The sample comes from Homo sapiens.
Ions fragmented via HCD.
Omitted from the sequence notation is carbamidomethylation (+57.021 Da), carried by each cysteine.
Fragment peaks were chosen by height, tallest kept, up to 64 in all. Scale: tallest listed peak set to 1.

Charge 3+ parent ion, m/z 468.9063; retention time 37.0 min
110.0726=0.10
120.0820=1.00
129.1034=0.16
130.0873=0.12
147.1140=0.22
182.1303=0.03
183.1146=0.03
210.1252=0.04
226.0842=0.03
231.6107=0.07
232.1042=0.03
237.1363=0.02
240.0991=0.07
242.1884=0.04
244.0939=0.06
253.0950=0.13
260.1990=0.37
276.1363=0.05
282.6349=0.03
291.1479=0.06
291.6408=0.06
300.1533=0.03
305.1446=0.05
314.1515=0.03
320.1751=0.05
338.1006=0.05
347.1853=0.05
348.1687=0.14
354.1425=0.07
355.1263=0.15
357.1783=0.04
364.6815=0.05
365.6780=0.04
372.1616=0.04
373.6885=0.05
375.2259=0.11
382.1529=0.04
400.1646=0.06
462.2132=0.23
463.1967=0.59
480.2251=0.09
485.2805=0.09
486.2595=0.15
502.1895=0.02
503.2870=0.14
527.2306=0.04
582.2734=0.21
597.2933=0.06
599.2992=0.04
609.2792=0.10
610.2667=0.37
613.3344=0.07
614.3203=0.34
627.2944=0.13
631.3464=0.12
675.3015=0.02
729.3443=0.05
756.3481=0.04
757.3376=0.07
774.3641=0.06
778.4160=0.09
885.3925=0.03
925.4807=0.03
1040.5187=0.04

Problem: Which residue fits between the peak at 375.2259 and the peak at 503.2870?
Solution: Gap of 128.0611 observed, consistent with residue mass 128.0586 for glutamine (Q).

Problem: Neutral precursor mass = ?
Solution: Evaluating 3 × (m/z − 1.00728) gives 1403.697 Da.

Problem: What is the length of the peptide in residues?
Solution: 11 residues long.

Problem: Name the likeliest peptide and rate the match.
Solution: QVHDFFQQDLK, probability 99%

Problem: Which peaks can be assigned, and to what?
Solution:
ion	m/z
Imm-H	110.07
Imm-F	120.08
y1-H2O	129.10
y1-NH3	130.09
y1	147.11
b2-H2O	210.13
b4-H2O 2+	231.61
b4-NH3 2+	232.10
internal-VH	237.14
y2-H2O	242.19
internal-QD	244.09
internal-HD	253.10
y2	260.20
internal-FQ	276.14
b5-H2O 2+	305.14
b5 2+	314.15
b3-H2O	347.19
b3-NH3	348.17
internal-QDL	357.18
y3	375.23
internal-HDF	400.16
b4-H2O	462.21
b4-NH3	463.20
b4	480.23
y4-H2O	485.28
y4-NH3	486.26
y4	503.29
a5	599.30
b5-H2O	609.28
b5-NH3	610.27
y5-H2O	613.33
y5-NH3	614.32
b5	627.29
y5	631.35
b6-H2O	756.35
b6-NH3	757.34
b6	774.36
y6	778.42
b7-NH3	885.39
y7	925.48
y8	1040.52

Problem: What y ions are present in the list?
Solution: y1, y2, y3, y4, y5, y6, y7 and y8.